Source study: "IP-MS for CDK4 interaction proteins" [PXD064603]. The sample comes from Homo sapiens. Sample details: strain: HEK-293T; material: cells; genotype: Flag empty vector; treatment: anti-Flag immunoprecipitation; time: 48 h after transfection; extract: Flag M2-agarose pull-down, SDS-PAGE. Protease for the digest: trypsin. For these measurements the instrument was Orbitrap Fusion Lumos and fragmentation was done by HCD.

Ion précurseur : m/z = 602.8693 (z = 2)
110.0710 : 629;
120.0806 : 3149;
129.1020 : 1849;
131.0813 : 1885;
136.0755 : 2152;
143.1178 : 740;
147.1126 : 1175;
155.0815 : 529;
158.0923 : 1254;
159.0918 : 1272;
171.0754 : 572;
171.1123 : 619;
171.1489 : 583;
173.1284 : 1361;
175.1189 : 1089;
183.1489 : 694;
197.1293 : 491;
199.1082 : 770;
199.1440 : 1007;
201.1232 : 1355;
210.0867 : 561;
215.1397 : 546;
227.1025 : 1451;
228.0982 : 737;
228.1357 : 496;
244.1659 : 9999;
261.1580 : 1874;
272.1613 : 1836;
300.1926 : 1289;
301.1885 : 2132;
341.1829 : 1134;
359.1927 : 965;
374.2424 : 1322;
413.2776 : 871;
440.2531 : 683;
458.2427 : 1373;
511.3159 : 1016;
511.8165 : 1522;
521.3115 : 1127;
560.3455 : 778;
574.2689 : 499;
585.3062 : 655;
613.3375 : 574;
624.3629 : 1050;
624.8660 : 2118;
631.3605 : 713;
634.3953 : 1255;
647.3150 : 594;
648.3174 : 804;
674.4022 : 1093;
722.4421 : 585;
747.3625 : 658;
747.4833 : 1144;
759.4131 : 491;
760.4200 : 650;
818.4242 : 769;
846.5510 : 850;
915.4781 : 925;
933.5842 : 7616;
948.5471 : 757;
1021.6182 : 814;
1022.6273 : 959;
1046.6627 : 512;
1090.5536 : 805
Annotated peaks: 147.1126 [y1]; 261.1580 [y2]; 374.2424 [y3]; 521.3115 [y4]; 634.3953 [y5]; 747.4833 [y6]; 846.5510 [y7]; 933.5842 [y8]; 1046.6627 [y9]; 272.1613 [b2]; 359.1927 [b3]; 129.1020 [y1-H2O]; 341.1829 [b3-H2O]; 440.2531 [b4-H2O]; 131.0813 [a1]; 244.1659 [a2]; 173.1284 [internal IS-CO]; 201.1232 [internal IS]; 228.1357 [internal LN]; 300.1926 [internal ISV]; 413.2776 [internal ISVI]; 120.0806 [immonium F]
Top hit: (+57.02)-TISVILFLNK
Match confidence: favoured, 70%
Neutral mass: 1203.724 Da